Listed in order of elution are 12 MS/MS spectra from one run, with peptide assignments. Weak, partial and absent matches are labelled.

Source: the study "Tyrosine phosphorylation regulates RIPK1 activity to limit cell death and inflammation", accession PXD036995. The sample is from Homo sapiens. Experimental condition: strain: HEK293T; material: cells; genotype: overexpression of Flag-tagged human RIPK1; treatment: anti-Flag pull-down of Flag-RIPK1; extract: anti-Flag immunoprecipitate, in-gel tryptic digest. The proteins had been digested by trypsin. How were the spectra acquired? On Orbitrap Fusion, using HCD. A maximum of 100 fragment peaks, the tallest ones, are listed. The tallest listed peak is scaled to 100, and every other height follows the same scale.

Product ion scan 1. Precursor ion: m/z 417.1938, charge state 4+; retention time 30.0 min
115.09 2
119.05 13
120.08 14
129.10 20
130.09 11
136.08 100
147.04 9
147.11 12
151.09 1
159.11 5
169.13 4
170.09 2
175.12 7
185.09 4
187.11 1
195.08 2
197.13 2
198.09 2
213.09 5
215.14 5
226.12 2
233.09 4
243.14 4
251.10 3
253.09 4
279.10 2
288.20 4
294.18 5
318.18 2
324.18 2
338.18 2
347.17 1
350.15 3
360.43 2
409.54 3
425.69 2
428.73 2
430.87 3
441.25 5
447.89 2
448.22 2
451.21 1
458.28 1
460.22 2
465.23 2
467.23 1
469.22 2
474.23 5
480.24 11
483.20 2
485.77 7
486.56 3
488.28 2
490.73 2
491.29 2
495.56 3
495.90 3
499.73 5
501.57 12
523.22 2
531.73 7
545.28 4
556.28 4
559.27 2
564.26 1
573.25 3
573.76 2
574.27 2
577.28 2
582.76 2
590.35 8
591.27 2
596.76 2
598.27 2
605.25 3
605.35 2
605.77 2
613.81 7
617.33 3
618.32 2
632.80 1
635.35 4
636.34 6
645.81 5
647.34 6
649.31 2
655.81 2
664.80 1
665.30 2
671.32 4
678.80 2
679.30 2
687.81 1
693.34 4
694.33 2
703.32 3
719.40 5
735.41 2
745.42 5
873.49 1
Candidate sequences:
1. YPDHM[Oxidation]K[Carbamidomethyl]QHDFFK (65%)
2. YPDH[Carbamidomethyl]M[Oxidation]KQHDFFK (5%)
3. anything else (30%)
Neutral mass: 1664.746 Da
Annotated peaks for the leading candidate:
imm(F)	120.08
y1-H2O	129.10
y1-NH3	130.09
imm(Y)	136.08
y1	147.11
y2	294.18
y5++	347.17
internal PDH	350.15
y9+++	430.87
y3	441.25
y10+++	469.22
y11+++	501.57
y8-CH4SO++	545.28
y4	556.28
y8++	577.28
y9-CH4SO++	613.81
y9++	645.81
y10-CH4SO++	671.32
y5	693.34
y10++	703.32

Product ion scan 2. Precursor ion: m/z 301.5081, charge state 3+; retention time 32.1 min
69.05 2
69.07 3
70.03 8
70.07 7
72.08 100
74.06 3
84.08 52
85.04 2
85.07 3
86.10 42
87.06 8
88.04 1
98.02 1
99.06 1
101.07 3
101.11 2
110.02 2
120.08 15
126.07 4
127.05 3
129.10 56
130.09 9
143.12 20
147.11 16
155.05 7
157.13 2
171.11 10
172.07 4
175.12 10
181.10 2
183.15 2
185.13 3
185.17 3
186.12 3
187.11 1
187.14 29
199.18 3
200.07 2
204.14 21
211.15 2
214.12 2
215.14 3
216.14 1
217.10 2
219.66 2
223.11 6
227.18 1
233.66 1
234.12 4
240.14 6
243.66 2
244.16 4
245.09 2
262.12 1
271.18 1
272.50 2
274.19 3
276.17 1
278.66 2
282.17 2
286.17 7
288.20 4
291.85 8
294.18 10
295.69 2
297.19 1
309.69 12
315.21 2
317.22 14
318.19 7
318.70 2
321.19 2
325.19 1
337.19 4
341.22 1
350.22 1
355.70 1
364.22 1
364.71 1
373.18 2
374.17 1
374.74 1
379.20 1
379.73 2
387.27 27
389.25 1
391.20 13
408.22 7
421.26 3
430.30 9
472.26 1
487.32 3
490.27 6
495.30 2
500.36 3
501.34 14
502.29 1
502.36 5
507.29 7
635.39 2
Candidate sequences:
1. N[Ammonia-loss]GIKVNFK (70%)
2. anything else (30%)
Neutral mass: 901.502 Da
Annotated peaks:
a1	70.03
imm(V)	72.08
y1++	74.06
imm(K-NH3)	84.08
imm(L/I)	86.10
imm(N)	87.06
imm(K)	101.11
imm(F)	120.08
a2	127.05
y1-H2O	129.10
y1-NH3	130.09
y1	147.11
b2	155.05
a3	240.14
y2	294.18
y5-NH3++	309.69
y6++	374.74
b4-NH3	379.20
y3-NH3	391.20
y3	408.22
y4-NH3	490.27
b5	495.30
y4	507.29
y5	635.39

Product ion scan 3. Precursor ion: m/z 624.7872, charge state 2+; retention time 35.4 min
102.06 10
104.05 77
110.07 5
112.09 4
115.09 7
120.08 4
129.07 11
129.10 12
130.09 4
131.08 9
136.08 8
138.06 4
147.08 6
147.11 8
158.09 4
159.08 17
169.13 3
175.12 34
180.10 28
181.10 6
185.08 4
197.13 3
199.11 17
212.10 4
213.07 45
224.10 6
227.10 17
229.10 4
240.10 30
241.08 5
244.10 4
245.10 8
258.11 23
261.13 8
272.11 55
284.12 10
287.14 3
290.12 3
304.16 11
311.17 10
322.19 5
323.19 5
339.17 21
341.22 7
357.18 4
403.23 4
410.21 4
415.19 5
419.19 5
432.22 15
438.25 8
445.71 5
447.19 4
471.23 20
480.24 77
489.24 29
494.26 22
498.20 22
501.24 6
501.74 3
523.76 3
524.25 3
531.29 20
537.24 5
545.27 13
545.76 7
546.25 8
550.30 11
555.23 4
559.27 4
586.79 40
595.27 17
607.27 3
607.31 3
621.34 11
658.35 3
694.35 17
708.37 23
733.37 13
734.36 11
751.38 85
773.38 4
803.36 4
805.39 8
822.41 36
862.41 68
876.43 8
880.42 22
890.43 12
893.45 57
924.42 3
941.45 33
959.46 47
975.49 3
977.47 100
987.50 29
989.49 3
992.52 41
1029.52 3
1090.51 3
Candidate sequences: no confident match
Neutral mass: 1247.560 Da

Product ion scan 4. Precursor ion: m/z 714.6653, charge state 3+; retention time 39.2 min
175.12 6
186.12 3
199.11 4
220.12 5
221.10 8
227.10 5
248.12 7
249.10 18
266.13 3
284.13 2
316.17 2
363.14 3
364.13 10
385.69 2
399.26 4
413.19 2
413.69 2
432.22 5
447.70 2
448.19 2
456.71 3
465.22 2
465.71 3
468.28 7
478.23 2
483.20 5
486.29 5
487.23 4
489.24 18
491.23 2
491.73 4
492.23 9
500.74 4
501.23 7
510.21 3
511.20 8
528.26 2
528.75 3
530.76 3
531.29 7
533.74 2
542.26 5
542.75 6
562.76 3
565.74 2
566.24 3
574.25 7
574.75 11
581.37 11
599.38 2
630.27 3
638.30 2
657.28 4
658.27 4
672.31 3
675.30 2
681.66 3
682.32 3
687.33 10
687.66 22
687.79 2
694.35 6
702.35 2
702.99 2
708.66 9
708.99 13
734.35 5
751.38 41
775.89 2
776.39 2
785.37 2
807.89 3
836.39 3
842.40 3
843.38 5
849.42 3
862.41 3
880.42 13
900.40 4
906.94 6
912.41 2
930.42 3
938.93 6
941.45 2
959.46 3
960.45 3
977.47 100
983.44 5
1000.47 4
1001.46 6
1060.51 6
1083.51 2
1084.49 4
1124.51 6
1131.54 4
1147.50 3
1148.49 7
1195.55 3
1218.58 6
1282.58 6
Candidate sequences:
1. QHDFFK[Carbamidomethyl]SAM[Oxidation]PEGYVQER (75%)
2. anything else (25%)
Neutral mass: 2140.974 Da
Annotated peaks:
y1	175.12
internal PE-CO	199.11
internal PE	227.10
b2-H2O	248.12
b2-NH3	249.10
b2	266.13
internal PEG	284.13
b3-H2O	363.14
b3-NH3	364.13
y3	432.22
b7-H2O++	465.22
b7-NH3++	465.71
y8++	489.24
internal K[Carbamidomethyl]SAM[Oxidation]	491.23
b8-H2O++	500.74
b8-NH3++	501.23
b4-H2O	510.21
b4-NH3	511.20
y9-CH4SO++	530.76
y4	531.29
y9++	562.76
b9-H2O++	574.25
b9-NH3++	574.75
b5-H2O	657.28
b5-NH3	658.27
b11-NH3++	687.79
y5	694.35
y12-CH4SO++	702.35
precursor-H2O+++	708.66
precursor-NH3+++	708.99
y12++	734.35
y6	751.38
y13-CH4SO++	775.89
y13-CH4SO++ M+1	776.39
y13++	807.89
b6-H2O	842.40
b6-NH3	843.38
y7-H2O	862.41
y7	880.42
y15-CH4SO++	906.94
b7-NH3	930.42
y15++	938.93
y8-H2O	959.46
y8-NH3	960.45
y8	977.47
b8-H2O	1000.47
b8-NH3	1001.46
y9-CH4SO	1060.51
y9	1124.51
y10-CH4SO	1131.54
b9-H2O	1147.50
b9-NH3	1148.49
y10	1195.55
y11-CH4SO	1218.58
y11	1282.58

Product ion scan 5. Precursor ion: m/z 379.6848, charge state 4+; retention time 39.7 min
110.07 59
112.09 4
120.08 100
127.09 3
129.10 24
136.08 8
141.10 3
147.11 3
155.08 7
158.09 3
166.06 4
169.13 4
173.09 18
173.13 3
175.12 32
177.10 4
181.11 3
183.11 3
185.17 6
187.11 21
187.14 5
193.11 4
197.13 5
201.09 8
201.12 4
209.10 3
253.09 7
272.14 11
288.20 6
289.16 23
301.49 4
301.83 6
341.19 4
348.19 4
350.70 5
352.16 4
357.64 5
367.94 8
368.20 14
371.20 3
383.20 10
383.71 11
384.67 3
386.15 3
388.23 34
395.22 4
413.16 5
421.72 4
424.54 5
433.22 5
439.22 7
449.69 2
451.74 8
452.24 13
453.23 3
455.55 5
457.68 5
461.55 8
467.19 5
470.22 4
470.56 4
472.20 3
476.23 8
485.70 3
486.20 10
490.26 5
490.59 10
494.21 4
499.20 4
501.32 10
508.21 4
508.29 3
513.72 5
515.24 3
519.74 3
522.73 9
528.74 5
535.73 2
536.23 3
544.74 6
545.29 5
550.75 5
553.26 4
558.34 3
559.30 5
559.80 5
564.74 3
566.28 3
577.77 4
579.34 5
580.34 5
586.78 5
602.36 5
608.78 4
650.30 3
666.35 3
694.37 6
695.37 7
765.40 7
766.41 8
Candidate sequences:
1. AEVKFEGDTLVNR plus a calcium ion in place of two protons (+37.947 Da), site not determined (90%)
Species: Aequorea victoria
Neutral mass: 1514.710 Da
Annotated peaks:
imm(R-NH3)	112.09
imm(F)	120.08
y1-NH3	158.09
a2	173.09
y1	175.12
b2	201.09
y2-NH3	272.14
y2	289.16
y3-NH3	371.20
y3	388.23
y11+++	439.22
b8++	457.68
b9-H2O++	499.20
y4	501.32
b9++	508.21
y9-H2O++	535.73
y9-NH3++	536.23
y9++	544.74
y5	602.36

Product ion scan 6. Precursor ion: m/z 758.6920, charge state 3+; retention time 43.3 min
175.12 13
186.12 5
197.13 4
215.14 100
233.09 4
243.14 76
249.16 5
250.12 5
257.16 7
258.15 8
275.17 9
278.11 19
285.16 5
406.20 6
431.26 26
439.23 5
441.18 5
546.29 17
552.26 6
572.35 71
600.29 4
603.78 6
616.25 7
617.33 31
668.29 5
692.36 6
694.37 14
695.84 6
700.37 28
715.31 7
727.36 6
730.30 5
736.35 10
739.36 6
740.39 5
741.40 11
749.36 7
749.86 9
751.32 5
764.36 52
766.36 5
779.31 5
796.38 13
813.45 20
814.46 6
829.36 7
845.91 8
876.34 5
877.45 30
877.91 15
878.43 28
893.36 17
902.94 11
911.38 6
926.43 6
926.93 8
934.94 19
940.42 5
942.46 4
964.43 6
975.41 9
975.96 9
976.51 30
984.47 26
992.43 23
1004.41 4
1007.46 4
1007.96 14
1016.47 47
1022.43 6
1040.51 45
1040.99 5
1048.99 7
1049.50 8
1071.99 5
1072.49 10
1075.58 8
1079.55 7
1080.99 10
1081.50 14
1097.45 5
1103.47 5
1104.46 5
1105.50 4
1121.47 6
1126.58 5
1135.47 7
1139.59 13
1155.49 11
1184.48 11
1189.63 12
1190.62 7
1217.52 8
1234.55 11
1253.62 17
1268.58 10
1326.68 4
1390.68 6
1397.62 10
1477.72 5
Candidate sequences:
1. LEYNYNSHNVYIM[Oxidation]ADK[Formyl]QK (90%)
Chemical formula: C100H148N26O33S
Cleavages seen: 16 of 17
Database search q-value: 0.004
Species: Aequorea victoria
Neutral mass: 2273.054 Da
Annotated peaks:
a2	215.14
b2	243.14
internal YN-CO	250.12
y2-H2O	257.16
y2-NH3	258.15
y2	275.17
internal YN	278.11
internal K[Formyl]Q	285.16
b3	406.20
y3	431.26
y7++	439.23
internal YNY	441.18
y4	546.29
y5	617.33
y11++	695.84
y6-CH4SO	700.37
y12++	739.36
y6	764.36
y13++	796.38
y7-CH4SO	813.45
y14-CH4SO++	845.91
y7	877.45
y14++	877.91
y15-CH4SO++	902.94
y15-NH3++	926.43
y15-NH3++ M+1	926.93
y15++	934.94
y8-CH4SO	976.51
y16-CH4SO++	984.47
b8-NH3	1004.41
y16-H2O++	1007.46
y16-NH3++	1007.96
y16++	1016.47
y8	1040.51
y17-CH4SO++	1048.99
y17-H2O++	1071.99
y17-NH3++	1072.49
y9-CH4SO	1075.58
y17++	1080.99
y17++ M+1	1081.50
y9	1139.59
y10-CH4SO	1189.63
b10-NH3	1217.52
b10	1234.55
y10	1253.62
y11-CH4SO	1326.68
y11	1390.68
b11	1397.62
y12	1477.72

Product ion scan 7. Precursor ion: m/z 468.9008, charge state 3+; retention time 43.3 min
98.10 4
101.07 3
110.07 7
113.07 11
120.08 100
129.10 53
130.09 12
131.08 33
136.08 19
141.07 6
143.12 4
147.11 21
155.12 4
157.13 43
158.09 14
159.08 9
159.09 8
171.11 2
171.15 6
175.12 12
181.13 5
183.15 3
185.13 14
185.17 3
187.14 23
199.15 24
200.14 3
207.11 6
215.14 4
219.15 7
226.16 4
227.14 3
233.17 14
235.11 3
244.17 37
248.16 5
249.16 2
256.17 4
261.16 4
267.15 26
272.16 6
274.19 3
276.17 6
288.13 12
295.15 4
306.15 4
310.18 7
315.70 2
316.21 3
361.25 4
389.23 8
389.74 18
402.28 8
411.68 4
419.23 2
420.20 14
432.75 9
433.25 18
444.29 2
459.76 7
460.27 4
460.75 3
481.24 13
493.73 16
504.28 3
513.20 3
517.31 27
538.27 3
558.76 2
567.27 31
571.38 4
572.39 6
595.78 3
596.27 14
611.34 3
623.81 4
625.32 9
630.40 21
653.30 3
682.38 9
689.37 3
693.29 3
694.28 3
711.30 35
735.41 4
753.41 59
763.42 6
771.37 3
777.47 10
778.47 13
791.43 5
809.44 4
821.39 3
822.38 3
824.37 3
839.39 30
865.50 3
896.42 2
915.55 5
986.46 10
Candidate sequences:
1. [Carbamidomethyl]-TIFFKDDGNYK (85%)
2. anything else (15%)
Chemical formula: C65H93N15O20
Cleavages seen: 9 of 10
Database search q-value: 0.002
Species: Aequorea victoria
Neutral mass: 1403.681 Da
Annotated peaks:
imm(F)	120.08
y1-H2O	129.10
y1-NH3	130.09
a1	131.08
imm(Y)	136.08
y1	147.11
b1	159.08
a2	244.17
b2	272.16
y2	310.18
y7-NH3++	411.68
b3	419.23
y7++	420.20
y4	481.24
y8++	493.73
internal FFKD	538.27
y9-NH3++	558.76
y9++	567.27
y5	596.27
y10++	623.81
y6-H2O	693.29
y6-NH3	694.28
y6	711.30
y7-H2O	821.39
y7	839.39
y8	986.46

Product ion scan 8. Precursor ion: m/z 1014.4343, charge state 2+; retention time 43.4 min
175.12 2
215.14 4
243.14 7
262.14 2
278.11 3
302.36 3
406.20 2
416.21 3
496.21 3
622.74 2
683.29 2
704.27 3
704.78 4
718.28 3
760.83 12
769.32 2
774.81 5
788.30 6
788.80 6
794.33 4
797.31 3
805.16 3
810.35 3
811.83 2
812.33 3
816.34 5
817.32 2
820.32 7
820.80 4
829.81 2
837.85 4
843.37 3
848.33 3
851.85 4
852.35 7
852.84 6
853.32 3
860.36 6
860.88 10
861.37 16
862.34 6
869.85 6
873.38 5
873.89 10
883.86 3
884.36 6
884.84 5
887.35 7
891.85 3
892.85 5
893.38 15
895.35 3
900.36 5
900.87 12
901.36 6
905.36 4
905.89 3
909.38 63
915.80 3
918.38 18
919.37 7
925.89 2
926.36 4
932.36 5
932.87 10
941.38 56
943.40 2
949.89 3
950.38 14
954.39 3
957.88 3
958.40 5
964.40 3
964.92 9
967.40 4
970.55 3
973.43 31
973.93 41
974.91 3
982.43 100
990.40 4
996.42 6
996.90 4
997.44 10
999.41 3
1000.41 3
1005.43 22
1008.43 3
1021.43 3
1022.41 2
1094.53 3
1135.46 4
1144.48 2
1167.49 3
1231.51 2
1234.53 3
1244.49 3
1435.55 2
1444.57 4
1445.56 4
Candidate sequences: not identified
Neutral mass: 2026.854 Da

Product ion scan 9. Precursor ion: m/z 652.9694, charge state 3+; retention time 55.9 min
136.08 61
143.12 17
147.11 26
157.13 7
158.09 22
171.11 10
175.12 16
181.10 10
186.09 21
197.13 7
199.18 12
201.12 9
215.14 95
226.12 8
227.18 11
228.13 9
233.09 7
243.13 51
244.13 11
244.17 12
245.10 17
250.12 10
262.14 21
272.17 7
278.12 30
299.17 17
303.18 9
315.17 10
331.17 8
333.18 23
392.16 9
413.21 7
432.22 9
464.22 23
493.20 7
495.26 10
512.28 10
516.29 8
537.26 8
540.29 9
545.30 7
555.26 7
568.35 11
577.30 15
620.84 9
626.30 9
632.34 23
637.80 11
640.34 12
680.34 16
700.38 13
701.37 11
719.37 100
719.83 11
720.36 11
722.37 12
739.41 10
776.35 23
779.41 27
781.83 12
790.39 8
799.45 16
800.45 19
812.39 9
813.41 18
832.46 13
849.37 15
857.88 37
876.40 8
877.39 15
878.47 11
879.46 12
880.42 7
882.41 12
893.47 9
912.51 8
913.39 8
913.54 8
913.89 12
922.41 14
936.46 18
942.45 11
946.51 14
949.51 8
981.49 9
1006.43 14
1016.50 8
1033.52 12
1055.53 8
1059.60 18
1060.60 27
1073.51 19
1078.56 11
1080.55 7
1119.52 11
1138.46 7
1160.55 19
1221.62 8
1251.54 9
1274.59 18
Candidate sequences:
1. LEYNYNSHN[Ammonia-loss]VYIMADK (70%)
2. anything else (30%)
Neutral mass: 1955.886 Da
Annotated peaks:
imm(Y)	136.08
y1	147.11
a2	215.14
b2	243.13
y2-H2O	244.13
y2	262.14
y3-H2O	315.17
y3	333.18
y4	464.22
y9++	537.26
y5	577.30
y11++	637.80
y13++	776.35
y14-NH3++	849.37
y14++	857.88
y15-NH3++	913.89
y15++	922.41
y8	936.46
y9	1073.51
y10	1160.55
y11	1274.59

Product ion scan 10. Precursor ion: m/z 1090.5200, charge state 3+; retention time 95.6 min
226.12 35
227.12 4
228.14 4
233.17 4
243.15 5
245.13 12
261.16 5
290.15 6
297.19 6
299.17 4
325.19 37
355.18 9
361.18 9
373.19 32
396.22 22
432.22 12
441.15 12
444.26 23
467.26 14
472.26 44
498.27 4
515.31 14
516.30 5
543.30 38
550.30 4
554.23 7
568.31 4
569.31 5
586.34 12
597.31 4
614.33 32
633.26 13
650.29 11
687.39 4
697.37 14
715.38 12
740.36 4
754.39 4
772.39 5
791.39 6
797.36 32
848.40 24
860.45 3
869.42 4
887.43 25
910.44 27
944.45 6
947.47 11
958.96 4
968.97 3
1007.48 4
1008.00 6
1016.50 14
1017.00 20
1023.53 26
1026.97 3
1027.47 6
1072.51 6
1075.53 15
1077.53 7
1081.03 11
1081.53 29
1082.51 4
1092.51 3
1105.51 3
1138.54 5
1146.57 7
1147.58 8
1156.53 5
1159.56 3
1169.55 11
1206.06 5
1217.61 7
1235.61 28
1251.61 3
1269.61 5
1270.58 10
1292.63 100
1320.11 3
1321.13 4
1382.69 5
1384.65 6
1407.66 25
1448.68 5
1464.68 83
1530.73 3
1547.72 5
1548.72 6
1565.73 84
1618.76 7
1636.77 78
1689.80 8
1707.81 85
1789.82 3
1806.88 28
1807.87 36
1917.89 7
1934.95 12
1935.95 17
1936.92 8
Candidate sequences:
1. FLLQEVETQEGLGDAEAEAAAGAVGGGGTSAWR with a sodium ion in place of a proton (+21.982 Da); the site is not settled (40%)
2. anything else (60%)
Neutral mass: 3268.538 Da
Annotated peaks:
a2	233.17
b2-H2O	243.15
b2	261.16
y8	791.39
y9	848.40
y10	947.47
y23++	1026.97
y23++ M+1	1027.47
y12	1075.53
y13	1146.57
y13 M+1	1147.58
y26++	1206.06
b10	1217.61
y27++	1270.58
y28++	1320.11

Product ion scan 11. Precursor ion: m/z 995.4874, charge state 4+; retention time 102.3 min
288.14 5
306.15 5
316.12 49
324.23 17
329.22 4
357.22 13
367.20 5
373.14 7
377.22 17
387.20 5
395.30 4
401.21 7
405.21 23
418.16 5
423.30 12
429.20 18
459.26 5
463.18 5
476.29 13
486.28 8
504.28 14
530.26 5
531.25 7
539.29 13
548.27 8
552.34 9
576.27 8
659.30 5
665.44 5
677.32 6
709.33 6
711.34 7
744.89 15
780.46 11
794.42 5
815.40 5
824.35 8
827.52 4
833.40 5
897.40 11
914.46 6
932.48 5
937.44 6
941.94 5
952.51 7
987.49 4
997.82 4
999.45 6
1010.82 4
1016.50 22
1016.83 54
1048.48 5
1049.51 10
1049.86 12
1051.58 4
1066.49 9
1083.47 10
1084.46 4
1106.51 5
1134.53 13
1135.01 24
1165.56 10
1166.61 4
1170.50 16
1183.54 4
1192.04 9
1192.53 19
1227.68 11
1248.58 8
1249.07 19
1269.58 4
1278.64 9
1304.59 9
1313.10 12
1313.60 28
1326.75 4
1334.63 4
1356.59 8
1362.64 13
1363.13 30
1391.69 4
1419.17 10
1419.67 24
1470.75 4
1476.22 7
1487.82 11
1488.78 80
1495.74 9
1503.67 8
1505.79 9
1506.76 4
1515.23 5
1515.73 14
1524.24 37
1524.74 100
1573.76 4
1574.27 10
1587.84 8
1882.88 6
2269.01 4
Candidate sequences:
1. GEELFTGVVPILVELDGDVNGHK[Carbamidomethyl]FSVSGEGEGDATYGK (40%)
2. GEELFTGVVPILVELDGDVNGH[Carbamidomethyl]KFSVSGEGEGDATYGK (35%)
3. anything else (25%)
Neutral mass: 3977.920 Da
Annotated peaks for the leading candidate:
internal FTG-H2O	288.14
internal FTG	306.15
b3	316.12
internal PIL	324.23
internal TGVV	357.22
y3	367.20
internal GEGE	373.14
a4	401.21
internal FTGV	405.21
internal VPIL	423.30
b4	429.20
y5	539.29
a5	548.27
internal PILVE	552.34
b5	576.27
b6-H2O	659.30
b6	677.32
y7	711.34
b8-H2O	815.40
b8	833.40
y9	897.40
b9-H2O	914.46
b9	932.48
y18++	941.94
y29+++	1016.50
y29+++ M+1	1016.83
y20++	1048.48
y30+++	1049.51
y11	1083.47
y22++	1134.53
y12	1170.50
y23-NH3++	1183.54
y23++	1192.04
y24++	1248.58
y24++ M+1	1249.07
y13	1269.58
y25-NH3++	1304.59
y25++	1313.10
y25++ M+1	1313.60
y14	1356.59
y26++	1362.64
y26++ M+1	1363.13
y27++	1419.17
y27++ M+1	1419.67
y15	1503.67
y29-H2O++	1515.23
y29-NH3++	1515.73
y29++	1524.24
y29++ M+1	1524.74
y30++	1573.76
y30++ M+1	1574.27
y18	1882.88

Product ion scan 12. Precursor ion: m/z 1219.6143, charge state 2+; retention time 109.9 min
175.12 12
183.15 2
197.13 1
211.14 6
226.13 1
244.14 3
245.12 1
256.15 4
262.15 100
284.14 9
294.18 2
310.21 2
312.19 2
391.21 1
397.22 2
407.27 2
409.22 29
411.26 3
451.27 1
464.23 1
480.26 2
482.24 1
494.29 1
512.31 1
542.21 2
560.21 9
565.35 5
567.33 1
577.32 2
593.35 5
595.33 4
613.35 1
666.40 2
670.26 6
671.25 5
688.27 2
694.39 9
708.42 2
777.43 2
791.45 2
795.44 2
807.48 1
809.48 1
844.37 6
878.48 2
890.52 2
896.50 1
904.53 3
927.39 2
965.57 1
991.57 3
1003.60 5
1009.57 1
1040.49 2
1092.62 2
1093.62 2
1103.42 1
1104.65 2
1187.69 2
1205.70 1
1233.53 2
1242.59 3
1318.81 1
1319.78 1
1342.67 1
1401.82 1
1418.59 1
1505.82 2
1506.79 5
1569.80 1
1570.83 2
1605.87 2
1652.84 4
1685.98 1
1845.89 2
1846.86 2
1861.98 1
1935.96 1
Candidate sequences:
1. LPVPWPTLVTTFSYGVQ[Ammonia-loss]C[Carbamidomethyl]FSR (65%)
2. anything else (35%)
Neutral mass: 2437.214 Da
Annotated peaks:
y1	175.12
a2	183.15
internal PV	197.13
b2	211.14
y2-H2O	244.14
y2-NH3	245.12
internal PW-CO	256.15
y2	262.15
internal PW	284.14
internal PVP	294.18
b3	310.21
internal PTL	312.19
y3-H2O	391.21
b4	407.27
y3	409.22
internal PTLV	411.26
internal PVPW	480.26
internal PWPT	482.24
internal PTLVT	512.31
a5	565.35
internal PVPWP	577.32
b5	593.35
internal PWPTL	595.33
internal PWPTLV	694.39
b7	791.45
b8	904.53
b9	1003.60
b10	1104.65
b11-H2O	1187.69
b11	1205.70
y10	1233.53
y16	1845.89